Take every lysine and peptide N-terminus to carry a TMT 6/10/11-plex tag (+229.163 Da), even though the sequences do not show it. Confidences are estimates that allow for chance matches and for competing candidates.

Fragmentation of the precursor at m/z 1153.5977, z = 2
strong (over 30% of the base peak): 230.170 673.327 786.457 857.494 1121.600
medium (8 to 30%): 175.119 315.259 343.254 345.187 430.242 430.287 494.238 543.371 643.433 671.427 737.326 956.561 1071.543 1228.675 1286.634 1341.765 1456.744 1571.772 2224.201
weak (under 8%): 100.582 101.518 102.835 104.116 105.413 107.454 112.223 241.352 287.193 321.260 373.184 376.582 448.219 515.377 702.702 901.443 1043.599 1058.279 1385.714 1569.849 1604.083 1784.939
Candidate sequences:
1. LSLQDAVSQGLIDQDM[Oxidation]ATR, confident, 99%
Mods: oxidation on M16 | Theoretical neutral mass: 2305.1787 Da | Error: +0.9 ppm | Backbone bonds with an ion: 13 of 18 | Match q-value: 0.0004 | Protein match: Desmoplakin (DSP, A0A8I3P212) | Species: Canis lupus | Residues whose order the peaks leave open: Q9-G10, I12-D13, Q14-D15, M16-T18
Matched peaks: 175.119: y1, 494.238: y4, 737.326: y6, 343.254: b1, 430.287: b2, 543.371: b3, 671.427: b4, 786.457: b5, 857.494: b6, 956.561: b7, 1043.599: b8, 1228.675: b10, 1341.765: b11, 430.242: y4-CH4SO, 673.327: y6-CH4SO, 901.443: y8-CH4SO, 1071.543: y10-CH4SO, 1286.634: y12-CH4SO, 1456.744: y14-CH4SO, 1571.772: y15-CH4SO, 315.259: a1, 515.377: a3, 643.433: a4, 1121.600: precursor-CH4SO++, 230.170: tag ion

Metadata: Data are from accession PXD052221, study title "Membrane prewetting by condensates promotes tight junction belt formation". The sample derives from Canis lupus familiaris. The sample: strain: MDCK-II. Proteolysis was carried out with trypsin. The measurements were made on Orbitrap Fusion Lumos.